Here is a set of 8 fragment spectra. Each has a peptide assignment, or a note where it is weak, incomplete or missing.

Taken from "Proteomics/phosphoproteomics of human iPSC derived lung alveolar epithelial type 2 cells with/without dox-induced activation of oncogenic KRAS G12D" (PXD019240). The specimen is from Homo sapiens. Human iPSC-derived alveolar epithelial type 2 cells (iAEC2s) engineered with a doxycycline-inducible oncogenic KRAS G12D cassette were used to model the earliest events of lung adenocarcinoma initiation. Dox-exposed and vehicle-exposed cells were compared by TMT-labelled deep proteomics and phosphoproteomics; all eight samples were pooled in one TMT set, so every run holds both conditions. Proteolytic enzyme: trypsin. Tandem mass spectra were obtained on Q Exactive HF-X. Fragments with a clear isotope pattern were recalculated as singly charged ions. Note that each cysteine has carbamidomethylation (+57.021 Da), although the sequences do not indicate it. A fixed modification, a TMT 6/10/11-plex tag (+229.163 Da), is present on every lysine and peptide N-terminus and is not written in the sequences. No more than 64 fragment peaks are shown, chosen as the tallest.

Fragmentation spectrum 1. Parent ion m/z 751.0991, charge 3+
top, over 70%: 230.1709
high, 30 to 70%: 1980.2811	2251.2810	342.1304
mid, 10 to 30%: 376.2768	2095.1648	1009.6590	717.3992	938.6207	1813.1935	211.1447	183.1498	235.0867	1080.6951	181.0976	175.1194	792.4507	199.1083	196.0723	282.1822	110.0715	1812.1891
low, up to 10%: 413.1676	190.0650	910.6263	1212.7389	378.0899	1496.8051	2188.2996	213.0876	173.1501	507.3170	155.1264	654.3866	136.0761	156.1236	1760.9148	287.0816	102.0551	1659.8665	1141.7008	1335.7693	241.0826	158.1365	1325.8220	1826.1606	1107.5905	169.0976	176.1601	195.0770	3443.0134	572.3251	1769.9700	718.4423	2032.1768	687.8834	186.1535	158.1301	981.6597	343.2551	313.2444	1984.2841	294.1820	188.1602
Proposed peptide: IEIEIKINHEGEVNR (60%)
Neutral mass: 2250.275 Da
Peak annotations: [(175.1194, "y1 +R"), (343.2551, "b1 +I"), (2251.2810, "precursor"), (102.0551, "Imm-E"), (110.0715, "Imm-H"), (230.1709, "whole tag")]

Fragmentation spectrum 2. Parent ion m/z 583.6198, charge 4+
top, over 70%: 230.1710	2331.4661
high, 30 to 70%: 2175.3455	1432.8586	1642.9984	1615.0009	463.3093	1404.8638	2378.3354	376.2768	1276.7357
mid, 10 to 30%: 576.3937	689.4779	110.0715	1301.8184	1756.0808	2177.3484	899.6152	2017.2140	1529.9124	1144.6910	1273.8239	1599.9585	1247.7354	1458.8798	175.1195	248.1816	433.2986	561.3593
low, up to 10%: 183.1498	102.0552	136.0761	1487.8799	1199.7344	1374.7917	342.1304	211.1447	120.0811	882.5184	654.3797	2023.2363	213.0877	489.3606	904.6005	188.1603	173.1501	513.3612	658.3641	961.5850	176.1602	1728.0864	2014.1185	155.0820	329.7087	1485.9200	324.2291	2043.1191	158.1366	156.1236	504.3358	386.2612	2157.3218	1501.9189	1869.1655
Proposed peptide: GGKENKMPILISK (99%)
Precursor error: -1.3 ppm | Bonds covered: 7 of 12 | Neutral mass: 2330.450 Da | Order not shown by the fragments: G1-K6
Peak annotations: [(376.2768, "y1 +K"), (463.3093, "y2 +S"), (576.3937, "y3 +I"), (689.4779, "y4 +L"), (899.6152, "y6 +PI"), (1301.8184, "b6"), (1432.8586, "b7 +M"), (1529.9124, "b8 +P"), (1642.9984, "b9 +I"), (1756.0808, "b10 +L"), (1869.1655, "b11 +I"), (1273.8239, "a6"), (1404.8638, "a7"), (1501.9189, "a8"), (1615.0009, "a9"), (1728.0864, "a10"), (2331.4661, "precursor"), (324.2291, "internal PIL"), (102.0552, "Imm-E"), (230.1710, "whole tag")]

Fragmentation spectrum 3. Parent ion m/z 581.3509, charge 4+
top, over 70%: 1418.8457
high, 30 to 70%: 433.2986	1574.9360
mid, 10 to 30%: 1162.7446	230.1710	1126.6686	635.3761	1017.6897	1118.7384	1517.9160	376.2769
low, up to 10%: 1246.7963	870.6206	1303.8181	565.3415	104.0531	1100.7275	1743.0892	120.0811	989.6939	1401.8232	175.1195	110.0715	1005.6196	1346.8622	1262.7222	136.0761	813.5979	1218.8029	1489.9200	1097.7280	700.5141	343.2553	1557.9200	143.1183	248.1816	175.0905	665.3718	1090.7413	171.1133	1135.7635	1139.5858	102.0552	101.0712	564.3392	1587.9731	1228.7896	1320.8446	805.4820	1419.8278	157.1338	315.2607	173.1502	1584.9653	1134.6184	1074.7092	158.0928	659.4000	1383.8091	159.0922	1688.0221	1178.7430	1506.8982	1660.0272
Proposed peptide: IKLGFTQGDVGLAMGK (99%)
Precursor error: -0.2 ppm | Bonds covered: 15 of 15 | Neutral mass: 2321.374 Da | Order not shown by the fragments: none
Peak annotations: [(376.2769, "y1 +K"), (433.2986, "y2 +G"), (564.3392, "y3 +M"), (635.3761, "y4 +A"), (805.4820, "y6 +GL"), (343.2553, "b1 +I"), (700.5141, "b2 +K"), (813.5979, "b3 +L"), (870.6206, "b4 +G"), (1017.6897, "b5 +F"), (1118.7384, "b6 +T"), (1246.7963, "b7 +Q"), (1303.8181, "b8 +G"), (1418.8457, "b9 +D"), (1517.9160, "b10 +V"), (1574.9360, "b11 +G"), (1688.0221, "b12 +L"), (1100.7275, "b6-H2O"), (1228.7896, "b7-H2O"), (1401.8232, "b9-NH3"), (1557.9200, "b11-NH3"), (315.2607, "a1"), (989.6939, "a5"), (1090.7413, "a6"), (1218.8029, "a7"), (1489.9200, "a10"), (1660.0272, "a12"), (143.1183, "internal LG-CO"), (171.1133, "internal LG"), (101.0712, "Imm-Q"), (104.0531, "Imm-M"), (120.0811, "Imm-F"), (230.1710, "whole tag")]

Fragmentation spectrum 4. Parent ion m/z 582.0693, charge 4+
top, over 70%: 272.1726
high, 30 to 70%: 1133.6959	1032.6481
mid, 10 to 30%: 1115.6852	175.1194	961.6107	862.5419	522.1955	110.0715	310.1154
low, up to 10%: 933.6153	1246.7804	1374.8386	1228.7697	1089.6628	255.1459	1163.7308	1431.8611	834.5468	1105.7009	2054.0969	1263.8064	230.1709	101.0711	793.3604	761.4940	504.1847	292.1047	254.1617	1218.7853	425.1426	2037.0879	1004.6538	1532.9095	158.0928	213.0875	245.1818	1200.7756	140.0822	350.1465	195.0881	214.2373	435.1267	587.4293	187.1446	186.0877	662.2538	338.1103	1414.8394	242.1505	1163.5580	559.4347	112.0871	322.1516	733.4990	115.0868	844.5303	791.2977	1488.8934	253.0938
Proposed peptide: KSSTVATLQGTPDHGDPR (99%)
Precursor error: -0.4 ppm | Bonds covered: 12 of 17 | Neutral mass: 2324.248 Da | Order not shown by the fragments: P12-D16
Peak annotations: [(175.1194, "y1 +R"), (272.1726, "y2 +P"), (793.3604, "y7"), (587.4293, "b1 +K"), (761.4940, "b3 +SS"), (862.5419, "b4 +T"), (961.6107, "b5 +V"), (1032.6481, "b6 +A"), (1133.6959, "b7 +T"), (1246.7804, "b8 +L"), (1374.8386, "b9 +Q"), (1431.8611, "b10 +G"), (1532.9095, "b11 +T"), (2054.0969, "b16"), (158.0928, "y1-NH3"), (254.1617, "y2-H2O"), (255.1459, "y2-NH3"), (844.5303, "b4-H2O"), (1115.6852, "b7-H2O"), (1228.7697, "b8-H2O"), (1414.8394, "b10-NH3"), (2037.0879, "b16-NH3"), (559.4347, "a1"), (733.4990, "a3"), (834.5468, "a4"), (933.6153, "a5"), (1004.6538, "a6"), (1105.7009, "a7"), (1218.7853, "a8"), (186.0877, "internal QG"), (195.0881, "internal HG"), (213.0875, "internal PD"), (242.1505, "internal LQ"), (253.0938, "internal DH"), (310.1154, "internal DHG"), (350.1465, "internal PDH"), (425.1426, "internal DHGD"), (522.1955, "internal PDHGD"), (101.0711, "Imm-Q"), (110.0715, "Imm-H"), (112.0871, "Imm-R-NH3"), (230.1709, "whole tag")]

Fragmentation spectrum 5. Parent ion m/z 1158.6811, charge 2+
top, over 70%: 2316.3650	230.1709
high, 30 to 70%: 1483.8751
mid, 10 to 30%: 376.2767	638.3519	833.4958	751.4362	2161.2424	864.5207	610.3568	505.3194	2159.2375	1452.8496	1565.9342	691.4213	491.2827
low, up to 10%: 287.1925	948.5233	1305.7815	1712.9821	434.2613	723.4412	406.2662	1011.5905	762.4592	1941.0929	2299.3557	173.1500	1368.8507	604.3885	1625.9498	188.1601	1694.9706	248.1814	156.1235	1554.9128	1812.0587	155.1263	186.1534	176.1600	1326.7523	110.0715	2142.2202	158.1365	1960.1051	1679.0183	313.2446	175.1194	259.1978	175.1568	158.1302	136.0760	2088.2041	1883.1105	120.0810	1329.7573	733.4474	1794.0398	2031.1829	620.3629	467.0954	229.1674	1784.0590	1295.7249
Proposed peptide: GFGFILFKDAASVEK (99%)
Precursor error: -0.9 ppm | Bonds covered: 14 of 14 | Neutral mass: 2315.348 Da | Order not shown by the fragments: none
Peak annotations: [(376.2767, "y1 +K"), (505.3194, "y2 +E"), (604.3885, "y3 +V"), (691.4213, "y4 +S"), (762.4592, "y5 +A"), (833.4958, "y6 +A"), (948.5233, "y7 +D"), (1305.7815, "y8 +K"), (1452.8496, "y9 +F"), (1565.9342, "y10 +L"), (1679.0183, "y11 +I"), (1883.1105, "y13 +GF"), (287.1925, "b1 +G"), (434.2613, "b2 +F"), (491.2827, "b3 +G"), (638.3519, "b4 +F"), (751.4362, "b5 +I"), (864.5207, "b6 +L"), (1011.5905, "b7 +F"), (1368.8507, "b8 +K"), (1483.8751, "b9 +D"), (1554.9128, "b10 +A"), (1625.9498, "b11 +A"), (1712.9821, "b12 +S"), (1812.0587, "b13 +V"), (1941.0929, "b14 +E"), (1694.9706, "b12-H2O"), (1794.0398, "b13-H2O"), (259.1978, "a1"), (406.2662, "a2"), (610.3568, "a4"), (723.4412, "a5"), (1784.0590, "a13"), (2316.3650, "precursor"), (620.3629, "internal FKD"), (733.4474, "internal LFKD"), (120.0810, "Imm-F"), (230.1709, "whole tag")]

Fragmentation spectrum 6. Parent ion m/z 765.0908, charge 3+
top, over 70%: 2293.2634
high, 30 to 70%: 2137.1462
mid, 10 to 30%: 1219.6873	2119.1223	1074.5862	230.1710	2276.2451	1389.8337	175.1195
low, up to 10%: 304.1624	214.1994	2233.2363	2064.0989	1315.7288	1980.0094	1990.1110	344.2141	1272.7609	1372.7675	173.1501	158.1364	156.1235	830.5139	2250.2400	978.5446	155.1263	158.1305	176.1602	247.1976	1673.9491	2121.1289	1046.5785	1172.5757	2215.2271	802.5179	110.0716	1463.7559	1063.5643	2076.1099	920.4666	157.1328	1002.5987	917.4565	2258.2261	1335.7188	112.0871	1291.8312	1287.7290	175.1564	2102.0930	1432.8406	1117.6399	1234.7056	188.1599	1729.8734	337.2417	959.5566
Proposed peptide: NKEEDLQSTKEER (99%)
Precursor error: -1.1 ppm | Bonds covered: 7 of 12 | Neutral mass: 2292.251 Da | Order not shown by the fragments: K2-E3, L6-Q7, S8-E11
Peak annotations: [(175.1195, "y1 +R"), (304.1624, "y2 +E"), (978.5446, "y6"), (1219.6873, "y8 +LQ"), (1463.7559, "y10 +ED"), (344.2141, "b1 +N"), (830.5139, "b3 +KE"), (959.5566, "b4 +E"), (1074.5862, "b5 +D"), (1315.7288, "b7 +LQ"), (1990.1110, "b11"), (802.5179, "a3"), (1287.7290, "a7"), (2293.2634, "precursor"), (112.0871, "Imm-R-NH3"), (230.1710, "whole tag")]

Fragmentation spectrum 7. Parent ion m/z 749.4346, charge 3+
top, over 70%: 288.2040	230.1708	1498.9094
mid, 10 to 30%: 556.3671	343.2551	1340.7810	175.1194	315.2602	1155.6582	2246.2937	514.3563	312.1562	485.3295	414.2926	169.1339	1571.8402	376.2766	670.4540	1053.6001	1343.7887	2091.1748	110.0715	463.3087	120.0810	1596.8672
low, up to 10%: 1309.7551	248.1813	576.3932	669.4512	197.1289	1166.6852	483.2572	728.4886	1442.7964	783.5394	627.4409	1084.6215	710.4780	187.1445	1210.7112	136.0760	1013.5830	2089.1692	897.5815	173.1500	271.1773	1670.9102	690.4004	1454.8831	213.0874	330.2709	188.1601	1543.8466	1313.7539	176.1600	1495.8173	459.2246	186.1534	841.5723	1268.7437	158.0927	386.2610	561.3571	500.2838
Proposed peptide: SYSKELFEEVISK (90%)
Precursor error: +0.2 ppm | Bonds covered: 8 of 12 | Neutral mass: 2245.282 Da | Order not shown by the fragments: S1-E5
Peak annotations: [(376.2766, "y1 +K"), (463.3087, "y2 +S"), (576.3932, "y3 +I"), (1053.6001, "b5"), (1166.6852, "b6 +L"), (1313.7539, "b7 +F"), (1442.7964, "b8 +E"), (1571.8402, "b9 +E"), (1670.9102, "b10 +V"), (1543.8466, "a9"), (2246.2937, "precursor"), (120.0810, "Imm-F"), (136.0760, "Imm-Y"), (230.1708, "whole tag")]

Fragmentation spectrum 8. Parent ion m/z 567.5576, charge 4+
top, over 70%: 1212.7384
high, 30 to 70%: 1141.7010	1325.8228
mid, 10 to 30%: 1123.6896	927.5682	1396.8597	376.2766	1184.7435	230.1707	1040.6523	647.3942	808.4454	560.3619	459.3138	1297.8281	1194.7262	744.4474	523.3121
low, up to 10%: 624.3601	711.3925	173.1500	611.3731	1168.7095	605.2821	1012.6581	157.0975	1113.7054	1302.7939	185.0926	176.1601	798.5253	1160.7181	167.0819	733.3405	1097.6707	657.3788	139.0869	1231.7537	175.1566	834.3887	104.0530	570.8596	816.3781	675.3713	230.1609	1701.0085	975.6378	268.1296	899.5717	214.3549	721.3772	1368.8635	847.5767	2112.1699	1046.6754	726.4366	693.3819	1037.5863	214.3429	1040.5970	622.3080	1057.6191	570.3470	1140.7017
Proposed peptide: EMDQTMAANAQKNK (90%)
Precursor error: -0.2 ppm | Bonds covered: 10 of 13 | Neutral mass: 2266.201 Da | Order not shown by the fragments: E1-D3, K12-N13
Peak annotations: [(376.2766, "y1 +K"), (847.5767, "y3 +KN"), (975.6378, "y4 +Q"), (1046.6754, "y5 +A"), (1160.7181, "y6 +N"), (1231.7537, "y7 +A"), (1302.7939, "y8 +A"), (605.2821, "b3 +EMD"), (733.3405, "b4 +Q"), (834.3887, "b5 +T"), (816.3781, "b5-H2O"), (104.0530, "Imm-M"), (230.1707, "whole tag")]